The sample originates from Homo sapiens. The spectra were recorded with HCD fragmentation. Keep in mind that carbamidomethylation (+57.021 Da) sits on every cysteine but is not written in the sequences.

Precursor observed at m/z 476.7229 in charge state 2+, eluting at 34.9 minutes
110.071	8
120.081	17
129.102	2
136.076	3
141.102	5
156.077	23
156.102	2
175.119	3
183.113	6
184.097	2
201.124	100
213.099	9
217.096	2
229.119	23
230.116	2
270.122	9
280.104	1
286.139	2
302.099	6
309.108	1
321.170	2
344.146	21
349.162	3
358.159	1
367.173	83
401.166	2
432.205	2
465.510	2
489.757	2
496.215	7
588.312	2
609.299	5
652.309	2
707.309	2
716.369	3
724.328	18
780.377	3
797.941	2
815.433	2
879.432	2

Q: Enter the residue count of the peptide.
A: 9 amino acid residues.

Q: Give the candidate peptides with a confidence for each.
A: DLDIEPGGH
Estimated confidence: very strong, 99%

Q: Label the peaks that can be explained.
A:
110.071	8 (imm H)
120.081	17 (unknown)
129.102	2 (unknown)
136.076	3 (unknown)
141.102	5 (unknown)
156.077	23 (y1)
156.102	2 (unknown)
175.119	3 (unknown)
183.113	6 (unknown)
184.097	2 (unknown)
201.124	100 (a2)
213.099	9 (y2)
217.096	2 (unknown)
229.119	23 (b2)
230.116	2 (unknown)
270.122	9 (y3)
280.104	1 (unknown)
286.139	2 (unknown)
302.099	6 (unknown)
309.108	1 (unknown)
321.170	2 (unknown)
344.146	21 (b3)
349.162	3 (y4-H2O)
358.159	1 (int. DIE)
367.173	83 (y4)
401.166	2 (unknown)
432.205	2 (unknown)
465.510	2 (unknown)
489.757	2 (unknown)
496.215	7 (y5)
588.312	2 (unknown)
609.299	5 (y6)
652.309	2 (unknown)
707.309	2 (unknown)
716.369	3 (unknown)
724.328	18 (y7)
780.377	3 (unknown)
797.941	2 (unknown)
815.433	2 (unknown)
879.432	2 (unknown)

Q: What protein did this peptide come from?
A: Beta-1,4-galactosyltransferase 6 (B4GALT6, Q9UBX8), residues 138 to 146.